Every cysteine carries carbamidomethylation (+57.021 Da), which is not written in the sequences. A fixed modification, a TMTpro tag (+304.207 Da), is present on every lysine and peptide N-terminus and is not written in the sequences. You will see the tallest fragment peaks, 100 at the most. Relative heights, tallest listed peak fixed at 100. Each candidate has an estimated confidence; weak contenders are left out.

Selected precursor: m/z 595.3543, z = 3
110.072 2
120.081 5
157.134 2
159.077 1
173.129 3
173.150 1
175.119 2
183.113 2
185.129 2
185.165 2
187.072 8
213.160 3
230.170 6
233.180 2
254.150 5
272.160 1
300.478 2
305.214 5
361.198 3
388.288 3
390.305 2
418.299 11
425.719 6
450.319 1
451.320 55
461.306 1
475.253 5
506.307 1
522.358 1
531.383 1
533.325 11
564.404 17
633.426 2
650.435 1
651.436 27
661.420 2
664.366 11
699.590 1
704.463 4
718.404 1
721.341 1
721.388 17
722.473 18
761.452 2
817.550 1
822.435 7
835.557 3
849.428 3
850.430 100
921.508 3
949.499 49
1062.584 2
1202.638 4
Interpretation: IDMGEVLASLK (99%)
Formula: C67[13C]14H140N14[15N]4O23S
Bonds covered: 10 of 10
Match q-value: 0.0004
From protein: Collagen alpha-1(III) chain (COL3A1, A0A9F2QZ14)
Taxon: Python bivittatus
Observed mass: 1783.041 Da
Peaks accounted for: 157.134 (internal LA-CO), 159.077 (internal AS), 185.129 (internal LA), 185.165 (internal VL-CO), 187.072 (internal GE), 213.160 (internal VL), 254.150 (internal LAS-H2O), 272.160 (internal LAS), 305.214 (whole tag), 390.305 (a1), 418.299 (b1), 451.320 (y1), 533.325 (b2), 564.404 (y2), 633.426 (y3-H2O), 651.436 (y3), 664.366 (b3), 704.463 (y4-H2O), 721.388 (b4), 722.473 (y4), 817.550 (y5-H2O), 822.435 (a5), 835.557 (y5), 850.430 (b5), 921.508 (a6), 949.499 (b6), 1062.584 (b7), 1202.638 (b9-H2O)

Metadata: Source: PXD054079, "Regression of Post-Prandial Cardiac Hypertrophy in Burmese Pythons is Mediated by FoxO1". The origin of the sample is Python bivittatus. The sample: material: heart ventricle tissue; mixed: pooled feeding timepoints (TMT multiplex). Proteolysis was carried out with trypsin. The instrument used was Q Exactive HF-X. Where isotope peaks gave a fragment's charge, it was converted to its singly charged m/z.